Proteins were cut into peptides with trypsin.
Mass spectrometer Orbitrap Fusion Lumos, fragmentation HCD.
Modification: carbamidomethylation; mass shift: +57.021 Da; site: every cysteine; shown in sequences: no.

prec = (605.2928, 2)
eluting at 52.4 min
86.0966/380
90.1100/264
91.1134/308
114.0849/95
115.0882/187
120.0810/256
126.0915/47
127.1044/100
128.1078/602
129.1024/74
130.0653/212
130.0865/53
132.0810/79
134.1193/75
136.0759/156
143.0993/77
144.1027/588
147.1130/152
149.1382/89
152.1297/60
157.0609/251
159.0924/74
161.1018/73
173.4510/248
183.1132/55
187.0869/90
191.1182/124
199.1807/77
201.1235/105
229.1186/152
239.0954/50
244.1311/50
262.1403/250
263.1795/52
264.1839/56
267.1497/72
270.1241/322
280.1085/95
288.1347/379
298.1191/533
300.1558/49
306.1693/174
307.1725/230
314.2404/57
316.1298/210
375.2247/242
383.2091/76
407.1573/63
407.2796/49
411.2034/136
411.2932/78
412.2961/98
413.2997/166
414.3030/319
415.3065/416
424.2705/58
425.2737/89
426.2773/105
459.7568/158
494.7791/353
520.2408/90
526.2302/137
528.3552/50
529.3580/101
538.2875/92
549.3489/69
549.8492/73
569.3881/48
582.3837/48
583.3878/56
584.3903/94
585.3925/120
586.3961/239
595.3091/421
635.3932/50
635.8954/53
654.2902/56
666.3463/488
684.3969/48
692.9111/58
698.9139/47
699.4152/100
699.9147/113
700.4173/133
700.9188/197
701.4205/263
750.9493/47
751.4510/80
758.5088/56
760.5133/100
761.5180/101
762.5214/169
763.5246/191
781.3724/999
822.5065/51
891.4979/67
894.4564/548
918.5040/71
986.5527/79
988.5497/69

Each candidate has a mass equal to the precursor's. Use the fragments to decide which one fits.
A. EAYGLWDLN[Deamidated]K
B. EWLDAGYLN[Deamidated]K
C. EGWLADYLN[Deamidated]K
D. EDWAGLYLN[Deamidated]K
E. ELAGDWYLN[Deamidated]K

B - EWLDAGYLN[Deamidated]K. Matched b and y ions by option: 3 for A, 9 for B, 4 for C, 4 for D and 4 for E.

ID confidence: 0.99
Ions assigned: 86.0966 imm. L/I, 129.1024 y1-18, 130.0865 y1-17, 136.0759 imm. Y, 147.1130 y1, 159.0924 imm. W, 244.1311 y2-18, 262.1403 y2, 288.1347 a2, 298.1191 b2-18, 300.1558 internal-LDA, 316.1298 b2, 375.2247 y3, 407.1573 internal-DAGY, 411.2034 b3-18, 526.2302 b4-18, 538.2875 y4, 595.3091 y5, 654.2902 b6-18, 666.3463 y6, 781.3724 y7, 894.4564 y8